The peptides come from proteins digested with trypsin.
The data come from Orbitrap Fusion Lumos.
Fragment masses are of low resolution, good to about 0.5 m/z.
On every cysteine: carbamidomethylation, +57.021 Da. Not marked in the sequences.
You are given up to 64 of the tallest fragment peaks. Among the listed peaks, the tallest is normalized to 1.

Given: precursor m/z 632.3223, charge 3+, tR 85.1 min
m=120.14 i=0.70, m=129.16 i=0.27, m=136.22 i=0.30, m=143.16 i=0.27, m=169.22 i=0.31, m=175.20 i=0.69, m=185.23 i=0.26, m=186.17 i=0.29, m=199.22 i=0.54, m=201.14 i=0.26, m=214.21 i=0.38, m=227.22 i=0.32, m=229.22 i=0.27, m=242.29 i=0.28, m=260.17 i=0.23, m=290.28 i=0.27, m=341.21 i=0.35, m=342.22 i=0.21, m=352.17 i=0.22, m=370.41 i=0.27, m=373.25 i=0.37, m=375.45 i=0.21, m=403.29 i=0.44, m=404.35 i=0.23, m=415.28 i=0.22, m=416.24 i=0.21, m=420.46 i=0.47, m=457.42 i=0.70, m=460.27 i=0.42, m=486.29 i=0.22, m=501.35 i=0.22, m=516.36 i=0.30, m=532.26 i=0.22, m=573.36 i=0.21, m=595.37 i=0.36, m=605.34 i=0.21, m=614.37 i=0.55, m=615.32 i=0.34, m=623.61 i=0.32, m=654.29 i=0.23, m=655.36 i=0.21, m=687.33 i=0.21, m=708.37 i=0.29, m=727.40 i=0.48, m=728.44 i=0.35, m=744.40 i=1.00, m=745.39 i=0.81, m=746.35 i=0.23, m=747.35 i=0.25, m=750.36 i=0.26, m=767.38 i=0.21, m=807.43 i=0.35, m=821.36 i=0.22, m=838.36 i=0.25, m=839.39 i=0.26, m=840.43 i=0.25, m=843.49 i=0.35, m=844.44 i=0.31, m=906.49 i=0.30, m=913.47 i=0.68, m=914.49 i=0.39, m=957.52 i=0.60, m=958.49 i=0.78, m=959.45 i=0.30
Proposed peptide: QAAADHNWSAVRNVDLK
Match probability: 90%
Alternative assignments: FGM(ox)AGSSIAVNVNNLLDR picked at isotope +1 (5%)
The fragments do not clearly separate these candidates.
Modified residues: none
Theoretical neutral mass: 1893.9446 Da
Precursor mass error: +0.3 ppm
Explained intensity: 12%
Cleavages seen: 7 of 16
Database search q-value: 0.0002
Precursor neutral mass: 1893.945 Da
Order not shown by the fragments: Q1-N7, S9-A10, N13-V14, L16-K17
Assignments, taking the likeliest candidate: {"129.16": "y1-H2O", "260.17": "y2", "375.45": "y3", "501.35": "y9 2+", "654.29": "b12 2+", "708.37": "b7", "744.40": "y6", "843.49": "y7"}